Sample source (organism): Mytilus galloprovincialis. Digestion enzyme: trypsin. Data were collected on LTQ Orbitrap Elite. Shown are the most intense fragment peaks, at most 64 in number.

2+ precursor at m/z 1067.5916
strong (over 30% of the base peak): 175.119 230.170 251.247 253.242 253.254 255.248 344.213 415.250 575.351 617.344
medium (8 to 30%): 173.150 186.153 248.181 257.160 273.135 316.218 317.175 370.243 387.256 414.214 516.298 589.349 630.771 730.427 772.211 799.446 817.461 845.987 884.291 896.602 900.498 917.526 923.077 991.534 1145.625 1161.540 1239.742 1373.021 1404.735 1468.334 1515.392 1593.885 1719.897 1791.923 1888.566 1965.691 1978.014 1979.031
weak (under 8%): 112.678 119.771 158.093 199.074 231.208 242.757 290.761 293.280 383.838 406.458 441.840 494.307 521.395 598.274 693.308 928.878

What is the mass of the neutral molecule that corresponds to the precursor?
Taking the proton mass 1.00728 off the m/z and then multiplying by 2 gives 2133.169 Da.

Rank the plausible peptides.
(+229.16)-NATTLSTLNWLDTSLVR
Certainty: 0.99

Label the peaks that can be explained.
y1 (175.12); y5 (575.35); y12 (1404.74); b1 (344.21); b2 (415.25); b3 (516.30); b4 (617.34); b5 (730.43); b6 (817.46); b9 (1145.63); y1-17 (158.09); y2-17 (257.16); y3-17 (370.24); b6-18 (799.45); b7-18 (900.50); a1 (316.22); a2 (387.26); a4 (589.35); internal LNW (414.21); cleaved tag (230.17)

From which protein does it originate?
Ubiquinol-cytochrome c reductase core subunit 2 (MGAL_10B022994, A0A8B6BL03), residues 84 to 100.

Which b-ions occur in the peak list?
b1, b2, b3, b4, b5, b6 and b9.

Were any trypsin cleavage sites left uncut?
Missed sites: 0.